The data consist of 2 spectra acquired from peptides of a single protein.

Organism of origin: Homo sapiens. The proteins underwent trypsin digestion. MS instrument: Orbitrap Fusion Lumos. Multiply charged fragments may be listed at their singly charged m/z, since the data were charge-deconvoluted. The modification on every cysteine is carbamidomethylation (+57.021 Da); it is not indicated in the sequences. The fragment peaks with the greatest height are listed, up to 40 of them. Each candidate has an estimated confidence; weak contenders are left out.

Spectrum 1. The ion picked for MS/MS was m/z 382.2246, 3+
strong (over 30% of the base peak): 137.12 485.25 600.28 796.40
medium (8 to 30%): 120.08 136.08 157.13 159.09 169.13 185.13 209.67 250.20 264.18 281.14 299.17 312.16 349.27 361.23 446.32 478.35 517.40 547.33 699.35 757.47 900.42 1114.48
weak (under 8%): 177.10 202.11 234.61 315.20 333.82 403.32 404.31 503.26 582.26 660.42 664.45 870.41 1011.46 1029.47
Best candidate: IK(+8)VPVDWNR(+10) - secure, 99%
Identified fragments:
y1 185.13
y2 299.17
y3 485.25
y4 600.28
y5 699.35
y6 796.40
b2 250.20
b3 349.27
b4 446.32
b6 660.42
y3-NH3++ 234.61
y4-H2O 582.26
int PVD 312.16
Imm-W 159.09

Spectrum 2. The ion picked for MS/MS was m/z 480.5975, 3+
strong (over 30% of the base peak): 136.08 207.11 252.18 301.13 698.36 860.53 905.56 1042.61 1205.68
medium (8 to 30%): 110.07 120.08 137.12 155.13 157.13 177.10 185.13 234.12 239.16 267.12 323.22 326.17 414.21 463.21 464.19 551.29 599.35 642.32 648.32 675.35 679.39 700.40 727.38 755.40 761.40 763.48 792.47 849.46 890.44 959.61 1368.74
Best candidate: AYYHLLEQVAPK(+8) - secure, 99%
Identified fragments:
y1 155.13
y2 252.18
y3 323.22
y6 679.39
y7 792.47
y8 905.56
y9 1042.61
y10 1205.68
y11 1368.74
b5 648.32
b6 761.40
b7 890.44
y1-H2O 137.12
a2 207.11
int YH 301.13
int YHL 414.21
int YYH 464.19
Imm-H 110.07
Imm-Y 136.08

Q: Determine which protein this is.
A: Plastin-2 (LCP1, P13796).

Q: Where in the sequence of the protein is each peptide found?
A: AYYHLLEQVAPK (298-309), IKVPVDWNR (433-441).

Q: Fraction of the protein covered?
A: Sequence coverage is 3% (21 of 627 residues).